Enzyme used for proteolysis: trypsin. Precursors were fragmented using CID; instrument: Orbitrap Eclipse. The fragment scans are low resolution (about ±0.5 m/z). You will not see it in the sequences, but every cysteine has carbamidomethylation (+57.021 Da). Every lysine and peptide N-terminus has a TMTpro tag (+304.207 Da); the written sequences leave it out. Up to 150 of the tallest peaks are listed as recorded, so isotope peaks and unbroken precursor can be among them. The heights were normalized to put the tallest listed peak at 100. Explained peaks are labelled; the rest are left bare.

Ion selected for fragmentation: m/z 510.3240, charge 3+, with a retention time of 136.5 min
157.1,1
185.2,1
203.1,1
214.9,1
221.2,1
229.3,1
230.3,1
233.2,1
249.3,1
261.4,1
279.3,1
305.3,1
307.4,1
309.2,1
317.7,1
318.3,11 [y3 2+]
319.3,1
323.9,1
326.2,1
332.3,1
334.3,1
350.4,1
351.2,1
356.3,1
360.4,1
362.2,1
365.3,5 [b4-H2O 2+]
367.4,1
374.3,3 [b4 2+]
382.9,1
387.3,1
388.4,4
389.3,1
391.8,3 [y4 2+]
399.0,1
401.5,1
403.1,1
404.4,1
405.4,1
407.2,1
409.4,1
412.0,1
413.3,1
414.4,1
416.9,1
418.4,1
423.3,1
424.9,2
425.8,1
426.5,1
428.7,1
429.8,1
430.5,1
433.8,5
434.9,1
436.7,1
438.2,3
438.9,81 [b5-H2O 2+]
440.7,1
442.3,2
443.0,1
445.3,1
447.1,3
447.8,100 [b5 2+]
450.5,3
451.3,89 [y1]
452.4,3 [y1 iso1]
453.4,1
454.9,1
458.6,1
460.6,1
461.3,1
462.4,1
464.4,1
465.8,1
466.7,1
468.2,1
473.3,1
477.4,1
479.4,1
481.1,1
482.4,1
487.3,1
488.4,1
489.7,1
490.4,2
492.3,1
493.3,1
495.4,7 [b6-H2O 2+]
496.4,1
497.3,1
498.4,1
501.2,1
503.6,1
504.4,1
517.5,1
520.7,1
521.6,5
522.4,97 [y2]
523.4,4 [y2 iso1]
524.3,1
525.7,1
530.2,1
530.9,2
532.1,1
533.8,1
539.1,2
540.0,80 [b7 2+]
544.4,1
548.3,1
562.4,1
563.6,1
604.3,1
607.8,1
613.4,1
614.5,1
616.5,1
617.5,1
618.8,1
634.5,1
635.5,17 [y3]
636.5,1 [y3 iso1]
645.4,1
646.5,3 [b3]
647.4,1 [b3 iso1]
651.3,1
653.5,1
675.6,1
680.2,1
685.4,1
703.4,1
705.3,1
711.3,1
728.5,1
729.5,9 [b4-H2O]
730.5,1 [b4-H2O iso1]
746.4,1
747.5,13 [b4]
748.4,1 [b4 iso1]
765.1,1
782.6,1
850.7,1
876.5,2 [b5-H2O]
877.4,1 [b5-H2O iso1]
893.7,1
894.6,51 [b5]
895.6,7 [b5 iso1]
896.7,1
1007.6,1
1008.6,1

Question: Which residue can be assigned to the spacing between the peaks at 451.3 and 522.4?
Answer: A gap of 71.1 fits alanine (A), residue mass 71.0.

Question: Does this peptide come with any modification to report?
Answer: None to report.

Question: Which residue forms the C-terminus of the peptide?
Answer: Lysine, symbol K.

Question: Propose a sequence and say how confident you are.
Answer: VLETFLAK
Estimated confidence: 98%

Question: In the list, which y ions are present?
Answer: y1, y2, y3 and y4.

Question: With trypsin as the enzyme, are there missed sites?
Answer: There are none.